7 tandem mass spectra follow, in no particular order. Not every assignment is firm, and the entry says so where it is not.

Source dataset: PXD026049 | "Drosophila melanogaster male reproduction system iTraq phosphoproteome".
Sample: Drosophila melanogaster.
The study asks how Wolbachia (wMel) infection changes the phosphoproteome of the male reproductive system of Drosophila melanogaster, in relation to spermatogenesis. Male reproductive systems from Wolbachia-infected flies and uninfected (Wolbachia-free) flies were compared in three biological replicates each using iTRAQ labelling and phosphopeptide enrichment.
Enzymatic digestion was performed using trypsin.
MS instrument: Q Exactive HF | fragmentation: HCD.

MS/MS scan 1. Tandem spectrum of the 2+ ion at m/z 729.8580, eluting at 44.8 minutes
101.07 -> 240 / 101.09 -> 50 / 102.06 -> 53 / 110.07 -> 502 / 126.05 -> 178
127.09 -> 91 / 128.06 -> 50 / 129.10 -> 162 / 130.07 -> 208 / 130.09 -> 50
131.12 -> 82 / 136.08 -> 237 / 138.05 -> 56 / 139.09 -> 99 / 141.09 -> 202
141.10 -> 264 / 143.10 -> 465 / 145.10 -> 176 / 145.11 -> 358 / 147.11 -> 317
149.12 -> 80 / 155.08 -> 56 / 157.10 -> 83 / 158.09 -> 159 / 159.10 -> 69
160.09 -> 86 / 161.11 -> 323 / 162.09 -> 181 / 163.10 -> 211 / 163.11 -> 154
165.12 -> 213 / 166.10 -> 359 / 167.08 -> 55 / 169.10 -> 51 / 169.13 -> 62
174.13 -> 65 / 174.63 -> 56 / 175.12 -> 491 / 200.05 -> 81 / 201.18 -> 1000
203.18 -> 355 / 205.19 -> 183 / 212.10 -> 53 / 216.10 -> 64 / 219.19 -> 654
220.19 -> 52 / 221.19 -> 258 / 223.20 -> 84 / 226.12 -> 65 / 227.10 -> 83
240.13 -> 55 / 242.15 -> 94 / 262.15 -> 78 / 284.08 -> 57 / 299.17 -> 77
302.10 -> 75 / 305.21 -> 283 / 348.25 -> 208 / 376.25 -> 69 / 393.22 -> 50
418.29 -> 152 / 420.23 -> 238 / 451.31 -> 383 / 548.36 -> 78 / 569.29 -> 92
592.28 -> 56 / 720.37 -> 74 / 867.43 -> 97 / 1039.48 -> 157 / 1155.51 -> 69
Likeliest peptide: [+304.2054]-DGDFTPEAFR (0.90)
Interpreted peaks: [(175.12, "y1 +R"), (393.22, "y3 +AF"), (720.37, "y6 +TPE"), (867.43, "y7 +F"), (1039.48, "y9 +GD"), (420.23, "b1 +[+304.2054]-D"), (592.28, "b3 +GD"), (158.09, "y1-17"), (102.06, "immonium E")]

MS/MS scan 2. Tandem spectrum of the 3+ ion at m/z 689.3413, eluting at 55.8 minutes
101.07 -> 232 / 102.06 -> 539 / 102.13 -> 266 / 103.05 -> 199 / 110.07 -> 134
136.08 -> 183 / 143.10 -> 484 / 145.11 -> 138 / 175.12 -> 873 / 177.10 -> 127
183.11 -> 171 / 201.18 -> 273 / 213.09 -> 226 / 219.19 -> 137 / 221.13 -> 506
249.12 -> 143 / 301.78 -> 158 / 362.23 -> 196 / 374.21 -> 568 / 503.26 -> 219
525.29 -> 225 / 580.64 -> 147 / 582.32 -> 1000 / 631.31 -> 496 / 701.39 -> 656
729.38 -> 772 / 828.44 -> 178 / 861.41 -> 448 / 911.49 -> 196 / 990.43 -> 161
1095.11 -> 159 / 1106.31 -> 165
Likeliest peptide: [+304.2054]-GYGFVTFETEQEAQR (0.99)
Interpreted peaks: [(175.12, "y1 +R"), (374.21, "y3 +AQ"), (503.26, "y4 +E"), (631.31, "y5 +Q"), (861.41, "y7 +TE"), (990.43, "y8 +E"), (362.23, "b1 +[+304.2054]-G"), (525.29, "b2 +Y"), (582.32, "b3 +G"), (729.38, "b4 +F"), (828.44, "b5 +V"), (911.49, "b6-18"), (701.39, "a4"), (221.13, "internal-TF-28"), (249.12, "internal-TF"), (101.07, "immonium Q"), (102.06, "immonium E"), (136.08, "immonium Y")]

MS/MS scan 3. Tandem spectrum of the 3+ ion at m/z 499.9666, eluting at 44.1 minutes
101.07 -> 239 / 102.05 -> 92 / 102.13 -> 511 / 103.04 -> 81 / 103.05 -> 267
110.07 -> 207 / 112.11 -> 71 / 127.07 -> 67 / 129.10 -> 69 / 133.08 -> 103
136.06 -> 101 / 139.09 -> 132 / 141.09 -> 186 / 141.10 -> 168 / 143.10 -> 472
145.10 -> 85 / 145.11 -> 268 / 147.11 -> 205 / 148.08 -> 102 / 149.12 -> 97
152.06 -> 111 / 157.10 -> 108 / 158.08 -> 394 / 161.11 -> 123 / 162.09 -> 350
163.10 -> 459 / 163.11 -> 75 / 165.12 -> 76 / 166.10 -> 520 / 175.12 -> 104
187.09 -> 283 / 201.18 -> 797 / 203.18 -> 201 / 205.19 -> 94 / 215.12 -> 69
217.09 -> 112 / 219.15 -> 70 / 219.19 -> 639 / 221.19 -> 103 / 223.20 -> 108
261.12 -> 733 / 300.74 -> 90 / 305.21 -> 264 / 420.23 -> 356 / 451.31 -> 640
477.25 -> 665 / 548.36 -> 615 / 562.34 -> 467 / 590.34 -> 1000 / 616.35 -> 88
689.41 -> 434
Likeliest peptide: [+304.2054]-DGLVFNPK[+304.2054] (0.99)
Interpreted peaks: [(451.31, "y1 +K[+304.2054]"), (548.36, "y2 +P"), (420.23, "b1 +[+304.2054]-D"), (477.25, "b2 +G"), (590.34, "b3 +L"), (689.41, "b4 +V"), (562.34, "a3"), (305.21, "whole tag")]

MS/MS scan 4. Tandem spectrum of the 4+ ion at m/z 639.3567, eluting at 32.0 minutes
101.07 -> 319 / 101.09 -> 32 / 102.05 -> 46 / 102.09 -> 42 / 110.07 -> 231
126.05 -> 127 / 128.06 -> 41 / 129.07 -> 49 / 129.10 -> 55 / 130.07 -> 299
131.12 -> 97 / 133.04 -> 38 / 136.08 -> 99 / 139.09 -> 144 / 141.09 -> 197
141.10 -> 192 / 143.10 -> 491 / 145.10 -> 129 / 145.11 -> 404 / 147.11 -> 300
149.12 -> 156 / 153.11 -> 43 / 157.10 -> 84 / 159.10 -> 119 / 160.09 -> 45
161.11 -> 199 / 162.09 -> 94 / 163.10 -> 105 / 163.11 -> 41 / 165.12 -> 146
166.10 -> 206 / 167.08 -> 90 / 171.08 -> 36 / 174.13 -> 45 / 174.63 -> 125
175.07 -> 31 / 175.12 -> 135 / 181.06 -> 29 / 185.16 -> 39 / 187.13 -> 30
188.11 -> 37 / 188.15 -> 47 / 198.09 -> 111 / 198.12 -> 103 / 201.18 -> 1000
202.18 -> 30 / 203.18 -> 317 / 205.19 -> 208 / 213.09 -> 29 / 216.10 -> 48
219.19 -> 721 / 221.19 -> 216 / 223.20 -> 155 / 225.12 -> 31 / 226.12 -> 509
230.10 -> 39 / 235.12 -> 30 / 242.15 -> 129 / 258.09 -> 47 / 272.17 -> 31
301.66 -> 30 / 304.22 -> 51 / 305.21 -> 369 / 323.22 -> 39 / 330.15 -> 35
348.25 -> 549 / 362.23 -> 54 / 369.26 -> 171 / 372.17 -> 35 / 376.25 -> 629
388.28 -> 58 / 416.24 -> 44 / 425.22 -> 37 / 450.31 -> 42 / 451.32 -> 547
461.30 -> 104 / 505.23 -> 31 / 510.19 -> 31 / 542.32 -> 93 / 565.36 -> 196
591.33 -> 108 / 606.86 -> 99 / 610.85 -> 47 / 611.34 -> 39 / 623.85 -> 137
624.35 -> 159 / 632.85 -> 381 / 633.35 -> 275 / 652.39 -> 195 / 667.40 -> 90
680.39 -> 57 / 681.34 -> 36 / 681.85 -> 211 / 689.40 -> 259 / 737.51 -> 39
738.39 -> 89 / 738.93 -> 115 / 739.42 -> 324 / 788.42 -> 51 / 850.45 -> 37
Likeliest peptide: [+304.2054]-K[+304.2054]TS[+79.9663]QNDLVLQSSNK[+304.2054] (0.75); alternatively [+304.2054]-K[+304.2054]T[+79.9663]SQNDLVLQSSNK[+304.2054] (0.20)
Interpreted peaks, taking the likeliest candidate: [(451.32, "y1 +K[+304.2054]"), (565.36, "y2 +N"), (652.39, "y3 +S"), (739.42, "y4 +S"), (737.51, "b1 +[+304.2054]-K[+304.2054]"), (369.26, "b1^2"), (681.85, "b6^2"), (738.39, "b7^2 +L"), (850.45, "y5-17"), (632.85, "b6-98^2"), (689.40, "b7-98^2"), (738.93, "b8-98^2"), (101.07, "immonium Q"), (305.21, "whole tag")]

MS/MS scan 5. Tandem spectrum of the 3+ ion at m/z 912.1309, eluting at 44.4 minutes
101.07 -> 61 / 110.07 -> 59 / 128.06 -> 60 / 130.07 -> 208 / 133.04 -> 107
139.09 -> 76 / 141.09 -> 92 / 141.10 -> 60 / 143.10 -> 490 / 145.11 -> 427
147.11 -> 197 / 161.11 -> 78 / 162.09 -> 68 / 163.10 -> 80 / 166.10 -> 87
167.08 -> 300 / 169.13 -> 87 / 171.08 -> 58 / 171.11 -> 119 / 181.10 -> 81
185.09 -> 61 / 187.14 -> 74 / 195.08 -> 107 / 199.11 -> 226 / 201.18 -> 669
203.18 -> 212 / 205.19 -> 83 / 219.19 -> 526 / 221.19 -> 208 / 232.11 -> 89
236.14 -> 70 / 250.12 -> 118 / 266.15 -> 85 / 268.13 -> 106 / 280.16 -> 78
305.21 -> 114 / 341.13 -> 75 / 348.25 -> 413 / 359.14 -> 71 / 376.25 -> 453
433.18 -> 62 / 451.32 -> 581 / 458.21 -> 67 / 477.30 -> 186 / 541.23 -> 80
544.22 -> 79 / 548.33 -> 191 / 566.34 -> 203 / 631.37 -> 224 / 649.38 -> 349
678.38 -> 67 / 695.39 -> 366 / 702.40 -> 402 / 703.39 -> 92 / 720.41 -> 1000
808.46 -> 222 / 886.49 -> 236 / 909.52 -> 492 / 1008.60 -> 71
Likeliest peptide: [+304.2054]-ATATAPS[+79.9663]PVTSPTC[+57.0215]VTIEDK[+304.2054] (0.85); alternatively [+304.2054]-ATATAPSPVTS[+79.9663]PTC[+57.0215]VTIEDK[+304.2054] (0.10)
Interpreted peaks, taking the likeliest candidate: [(451.32, "y1 +K[+304.2054]"), (566.34, "y2 +D"), (695.39, "y3 +E"), (808.46, "y4 +I"), (909.52, "y5 +T"), (1008.60, "y6 +V"), (376.25, "b1 +[+304.2054]-A"), (477.30, "b2 +T"), (548.33, "b3 +A"), (649.38, "b4 +T"), (720.41, "b5 +A"), (631.37, "b4-18"), (702.40, "b5-18"), (886.49, "b7-98"), (348.25, "a1"), (167.08, "internal-SP-18"), (171.11, "internal-PT-28"), (181.10, "internal-PT-18"), (185.09, "internal-SP"), (199.11, "internal-PT"), (341.13, "internal-PTC[+57.0215]-18"), (359.14, "internal-PTC[+57.0215]"), (133.04, "immonium C(cam)"), (305.21, "whole tag")]

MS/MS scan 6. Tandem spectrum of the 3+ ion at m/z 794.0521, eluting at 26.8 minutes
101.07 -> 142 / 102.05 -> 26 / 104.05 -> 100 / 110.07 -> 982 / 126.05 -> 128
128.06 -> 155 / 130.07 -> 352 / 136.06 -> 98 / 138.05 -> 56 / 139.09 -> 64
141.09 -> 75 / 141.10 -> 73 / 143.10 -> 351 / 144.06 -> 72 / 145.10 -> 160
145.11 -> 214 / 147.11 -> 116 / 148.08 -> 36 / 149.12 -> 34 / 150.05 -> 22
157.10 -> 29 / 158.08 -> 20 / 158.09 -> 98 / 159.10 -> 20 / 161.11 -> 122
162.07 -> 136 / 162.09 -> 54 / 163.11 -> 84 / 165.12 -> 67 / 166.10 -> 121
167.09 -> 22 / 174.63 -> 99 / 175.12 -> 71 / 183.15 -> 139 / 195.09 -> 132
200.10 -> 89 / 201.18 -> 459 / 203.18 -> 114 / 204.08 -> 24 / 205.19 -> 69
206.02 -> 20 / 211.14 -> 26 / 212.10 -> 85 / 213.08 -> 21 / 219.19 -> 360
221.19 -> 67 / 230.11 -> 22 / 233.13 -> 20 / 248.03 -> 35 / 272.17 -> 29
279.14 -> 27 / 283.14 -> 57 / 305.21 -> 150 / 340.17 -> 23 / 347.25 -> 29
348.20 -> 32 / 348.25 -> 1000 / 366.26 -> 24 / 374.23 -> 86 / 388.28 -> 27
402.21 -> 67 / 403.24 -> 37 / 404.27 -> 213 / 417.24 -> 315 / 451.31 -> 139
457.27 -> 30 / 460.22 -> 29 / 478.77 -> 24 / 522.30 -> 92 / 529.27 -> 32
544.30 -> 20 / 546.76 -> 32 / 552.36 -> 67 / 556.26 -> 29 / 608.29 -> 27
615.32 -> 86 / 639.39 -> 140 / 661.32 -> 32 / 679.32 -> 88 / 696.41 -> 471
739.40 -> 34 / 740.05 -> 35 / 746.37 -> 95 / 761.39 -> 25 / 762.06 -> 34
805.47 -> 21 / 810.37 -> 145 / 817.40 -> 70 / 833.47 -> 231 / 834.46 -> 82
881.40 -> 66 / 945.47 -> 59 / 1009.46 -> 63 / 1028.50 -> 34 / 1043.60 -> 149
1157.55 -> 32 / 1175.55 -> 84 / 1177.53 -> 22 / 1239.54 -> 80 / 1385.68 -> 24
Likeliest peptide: [+304.2054]-S[+79.9663]M[+15.9949]SAMAQTEPIHGSTK[+304.2054] (0.50); alternatively [+304.2054]-SM[+15.9949]S[+79.9663]AMAQTEPIHGSTK[+304.2054] (0.45)
Interpreted peaks, taking the likeliest candidate: [(451.31, "y1 +K[+304.2054]"), (552.36, "y2 +T"), (639.39, "y3 +S"), (696.41, "y4 +G"), (833.47, "y5 +H"), (417.24, "y5^2"), (1043.60, "y7 +PI"), (522.30, "y7^2"), (608.29, "b3-98"), (679.32, "b4-98"), (810.37, "b5-98"), (881.40, "b6-98"), (1009.46, "b7-98"), (1239.54, "b9-98"), (761.39, "p-98^3"), (101.07, "immonium Q"), (102.05, "immonium E"), (104.05, "immonium M"), (110.07, "immonium H"), (305.21, "whole tag")]

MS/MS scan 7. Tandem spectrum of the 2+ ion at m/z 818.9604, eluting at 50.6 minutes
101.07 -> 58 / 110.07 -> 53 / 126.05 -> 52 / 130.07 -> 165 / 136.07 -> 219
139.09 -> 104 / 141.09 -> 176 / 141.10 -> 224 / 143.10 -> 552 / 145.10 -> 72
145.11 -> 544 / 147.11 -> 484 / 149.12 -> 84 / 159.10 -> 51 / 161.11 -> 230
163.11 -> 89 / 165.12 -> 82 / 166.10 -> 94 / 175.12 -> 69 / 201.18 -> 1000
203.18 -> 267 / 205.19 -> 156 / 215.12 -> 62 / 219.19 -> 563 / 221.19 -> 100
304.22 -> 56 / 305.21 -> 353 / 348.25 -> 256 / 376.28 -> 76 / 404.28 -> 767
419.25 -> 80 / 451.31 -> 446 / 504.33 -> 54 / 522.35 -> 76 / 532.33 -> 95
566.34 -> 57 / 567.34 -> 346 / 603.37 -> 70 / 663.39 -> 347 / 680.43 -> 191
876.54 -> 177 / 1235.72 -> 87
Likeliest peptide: [+304.2054]-VYILT[+79.9663]PDK[+304.2054] (0.99)
Interpreted peaks: [(451.31, "y1 +K[+304.2054]"), (566.34, "y2 +D"), (663.39, "y3 +P"), (404.28, "b1 +[+304.2054]-V"), (567.34, "b2 +Y"), (680.43, "b3 +I"), (876.54, "b5-98"), (376.28, "a1"), (136.07, "immonium Y"), (305.21, "whole tag")]